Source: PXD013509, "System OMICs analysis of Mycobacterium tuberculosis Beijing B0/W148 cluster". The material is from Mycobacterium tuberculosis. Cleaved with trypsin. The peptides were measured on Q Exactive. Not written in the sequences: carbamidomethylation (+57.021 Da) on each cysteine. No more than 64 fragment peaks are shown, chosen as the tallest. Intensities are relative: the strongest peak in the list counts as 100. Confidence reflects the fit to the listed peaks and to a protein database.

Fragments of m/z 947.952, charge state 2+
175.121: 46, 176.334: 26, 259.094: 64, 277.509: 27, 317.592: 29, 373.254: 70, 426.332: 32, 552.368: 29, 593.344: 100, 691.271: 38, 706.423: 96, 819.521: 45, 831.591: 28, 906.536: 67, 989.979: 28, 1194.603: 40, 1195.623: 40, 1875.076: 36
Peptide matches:
1) EEVDNNCQSILGYVVR 0.90
Elemental formula: C79H127N23O29S | Cleavages seen: 7 of 15 | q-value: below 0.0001 | From protein: Malate synthase G (glcB, P9WK17) | Measured neutral mass: 1893.889 Da | Order taken from the database: V3-Q8, G12-Y13
Assignments: 593.344: y5 | 706.423: y6 | 373.254: y3 | 906.536: y8 | 259.094: b2 | 175.121: y1 | 819.521: y7